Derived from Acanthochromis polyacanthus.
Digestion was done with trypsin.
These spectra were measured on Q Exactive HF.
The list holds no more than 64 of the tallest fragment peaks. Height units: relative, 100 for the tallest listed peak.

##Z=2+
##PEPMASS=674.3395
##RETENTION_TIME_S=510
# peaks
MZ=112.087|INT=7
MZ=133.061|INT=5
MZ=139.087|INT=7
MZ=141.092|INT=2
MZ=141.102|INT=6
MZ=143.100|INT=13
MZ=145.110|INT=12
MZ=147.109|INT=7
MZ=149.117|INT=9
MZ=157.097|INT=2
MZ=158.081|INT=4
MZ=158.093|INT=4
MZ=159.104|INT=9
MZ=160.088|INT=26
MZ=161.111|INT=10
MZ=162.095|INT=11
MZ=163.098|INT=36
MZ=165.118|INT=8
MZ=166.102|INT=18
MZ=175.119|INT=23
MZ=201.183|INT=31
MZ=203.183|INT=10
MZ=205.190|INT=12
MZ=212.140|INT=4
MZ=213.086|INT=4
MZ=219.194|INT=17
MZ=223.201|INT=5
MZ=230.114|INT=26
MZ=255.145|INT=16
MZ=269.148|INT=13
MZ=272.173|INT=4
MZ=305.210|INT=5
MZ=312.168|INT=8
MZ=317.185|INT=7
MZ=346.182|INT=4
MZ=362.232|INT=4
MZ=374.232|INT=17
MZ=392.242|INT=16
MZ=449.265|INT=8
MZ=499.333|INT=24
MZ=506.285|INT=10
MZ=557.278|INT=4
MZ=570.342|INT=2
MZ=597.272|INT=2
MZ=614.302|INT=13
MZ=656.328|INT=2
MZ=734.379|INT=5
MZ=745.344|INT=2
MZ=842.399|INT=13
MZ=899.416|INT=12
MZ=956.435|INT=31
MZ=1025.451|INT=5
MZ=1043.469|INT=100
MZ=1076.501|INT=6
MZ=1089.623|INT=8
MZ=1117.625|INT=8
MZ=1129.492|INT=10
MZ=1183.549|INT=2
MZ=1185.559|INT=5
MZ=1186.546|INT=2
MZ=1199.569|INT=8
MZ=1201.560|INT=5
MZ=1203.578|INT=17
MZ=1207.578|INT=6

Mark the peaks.
175.119 y1 +R; 272.173 y2 +P; 557.278 y7; 614.302 y8 +G; 745.344 y9 +M; 842.399 y10 +P; 899.416 y11 +G; 956.435 y12 +G; 392.242 b1 +(itraq8)-S; 449.265 b2 +G; 506.285 b3 +G; 734.379 b5 +PM; 1076.501 b11; 158.093 y1-NH3; 255.145 y2-NH3; 312.168 y3-NH3; 597.272 y8-NH3; 112.087 immonium R-NH3; 305.210 tag ion

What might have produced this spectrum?
(itraq8)-SGGPMGGGGGGPR
Confidence in the match: confident, 99%

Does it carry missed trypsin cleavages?
No site was missed.

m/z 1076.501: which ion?
Peak at m/z 1076.501, assigned b11: the first 11 residues (SGGPMGGGGGG), charge 1+.

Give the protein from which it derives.
Serine/arginine-rich splicing factor 9 (A0A3Q1GDV9), residues 84 to 96.

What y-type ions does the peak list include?
y1, y2, y7, y8, y9, y10, y11 and y12.